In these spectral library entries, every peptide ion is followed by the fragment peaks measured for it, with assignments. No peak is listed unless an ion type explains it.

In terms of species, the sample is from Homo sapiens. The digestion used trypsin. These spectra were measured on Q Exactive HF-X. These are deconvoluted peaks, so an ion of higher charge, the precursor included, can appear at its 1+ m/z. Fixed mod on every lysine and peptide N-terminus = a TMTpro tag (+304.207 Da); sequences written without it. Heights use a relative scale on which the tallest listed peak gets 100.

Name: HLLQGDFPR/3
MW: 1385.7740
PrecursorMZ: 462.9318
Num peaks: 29
110.072 27 imm. H
112.087 3 imm. R-NH3
120.081 13 imm. F
158.093 4 y1-NH3
175.119 19 y1
186.087 1 internal-QG
221.640 27 b1^2+
242.150 2 internal-LQ
255.145 26 y2-NH3
272.172 15 y2
301.114 5 internal-QGD
305.214 9 whole tag
401.229 1 y3-H2O
402.214 5 y3-NH3
414.279 25 a1
419.240 39 y3
442.274 100 b1
527.363 9 a2
534.268 3 y4
555.358 28 b2
574.262 1 y5-NH3
591.289 19 y5
640.447 3 a3
668.442 3 b3
701.337 8 y6-H2O
702.321 13 y6-NH3
719.348 24 y6
832.432 14 y7
945.517 4 y8
ID confidence: 99%

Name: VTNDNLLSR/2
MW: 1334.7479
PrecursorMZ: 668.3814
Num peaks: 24
112.087 5 imm. R-NH3
158.093 11 y1-NH3
175.119 37 y1
245.125 8 y2-NH3
262.151 10 y2
305.214 13 whole tag
331.125 4 internal-TND
358.209 6 y3-NH3
375.235 4 y3
376.288 12 a1
404.283 22 b1
445.168 5 internal-TNDN
488.320 7 y4
505.332 4 b2
585.335 11 y5-NH3
602.363 100 y5
619.373 5 b3
717.389 5 y6
734.401 24 b4
831.433 7 y7
848.445 27 b5
932.480 17 y8
961.528 12 b6
1335.754 84 precursor
ID confidence: 99%

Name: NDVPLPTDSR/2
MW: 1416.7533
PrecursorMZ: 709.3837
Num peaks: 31
112.087 4 imm. R-NH3
158.093 8 y1-NH3
175.119 29 y1
183.149 2 internal-PL-CO
197.128 2 internal-VP
211.144 3 internal-PL
245.125 6 y2-NH3
262.151 100 y2
296.124 3 internal-PTD-H2O
305.214 9 whole tag
314.134 7 internal-PTD
360.151 2 y3-NH3
377.177 3 y3
401.167 2 internal-PTDS
419.258 4 b1
524.273 2 internal-PLPTD
534.286 41 b2
558.252 12 y5-NH3
575.279 9 y5
605.359 4 a3
633.354 21 b3
688.365 3 y6
730.407 4 b4
768.390 5 y7-NH3
785.416 23 y7
815.497 3 a5
843.491 8 b5
866.473 2 y8-H2O
884.484 50 y8
999.512 2 y9
1156.620 2 b8
ID confidence: 99%

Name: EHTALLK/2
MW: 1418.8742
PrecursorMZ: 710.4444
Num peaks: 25
110.072 14 imm. H
305.214 23 whole tag
406.262 11 a1
423.235 6 internal-HTAL
434.258 55 b1
451.320 54 y1
543.323 12 a2
564.405 36 y2
571.317 34 b2
644.370 8 a3
654.355 8 b3-H2O
672.365 33 b3
677.489 29 y3
701.441 10 precursor-H2O^2+
715.408 6 a4
725.392 11 b4-H2O
743.402 49 b4
748.527 29 y4
828.494 14 a5
849.575 27 y5
856.486 59 b5
941.578 4 a6
969.571 35 b6
986.635 24 y6
1419.888 100 precursor
ID confidence: 99%

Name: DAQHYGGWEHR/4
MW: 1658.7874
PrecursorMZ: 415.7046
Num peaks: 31
110.072 100 imm. H
112.088 3 imm. R-NH3
136.076 23 imm. Y
156.593 6 y2^2+
158.093 5 y1-NH3
159.092 27 imm. W
175.119 35 y1
212.109 3 y3-H2O^2+
221.092 3 internal-YG
273.135 7 internal-HY-CO
294.167 4 y2-H2O
295.152 4 y2-NH3
301.130 5 internal-HY
305.214 8 whole tag
312.178 29 y2
370.190 2 b4-NH3^2+
371.175 2 y6^2+
420.242 21 b1
423.210 7 y3-H2O
424.195 2 y3-NH3
441.221 16 y3
488.746 3 b6^2+
491.279 12 b2
517.255 3 b7^2+
591.343 4 a3
619.338 24 b3
627.301 3 y4
684.323 4 y5
741.343 17 y6
756.397 14 b4
904.407 11 y7
ID confidence: 99%